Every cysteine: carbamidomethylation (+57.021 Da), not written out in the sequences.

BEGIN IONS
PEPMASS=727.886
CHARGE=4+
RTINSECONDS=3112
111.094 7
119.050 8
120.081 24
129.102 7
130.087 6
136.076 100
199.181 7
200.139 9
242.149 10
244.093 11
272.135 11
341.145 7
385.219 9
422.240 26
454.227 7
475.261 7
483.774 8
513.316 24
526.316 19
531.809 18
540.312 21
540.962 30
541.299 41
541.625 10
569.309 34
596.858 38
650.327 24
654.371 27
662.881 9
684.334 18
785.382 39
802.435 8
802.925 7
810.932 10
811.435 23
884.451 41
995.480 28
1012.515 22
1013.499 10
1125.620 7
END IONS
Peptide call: RDLKPENLLIDQQGYLQVTDFGFAK
ID confidence: 0.50
Competing matches: RDLKPENLLIDQQGYIQVTDFGFAK (prob. 0.50)
Mass alone cannot separate the I and L versions.
Measured neutral mass: 2907.515 Da
What each peak is (top candidate): imm F (120.081) | y1-H2O (129.102) | y1-NH3 (130.087) | imm Y (136.076) | y2-H2O (200.139) | int LQ (242.149) | int EN (244.093) | b2 (272.135) | int PEN (341.145) | b3 (385.219) | y4 (422.240) | int PENL (454.227) | b8-NH3++ (475.261) | b8++ (483.774) | b4 (513.316) | b9++ (540.312) | b14+++ (540.962) | b14+++ M+1 (541.299) | y5 (569.309) | b10++ (596.858) | b11++ (654.371) | y6 (684.334) | y7 (785.382) | b14-NH3++ (802.435) | b14++ (810.932) | y8 (884.451) | y9-NH3 (995.480) | y9 (1012.515)

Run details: The sample derives from Homo sapiens. Fragmentation was done with HCD.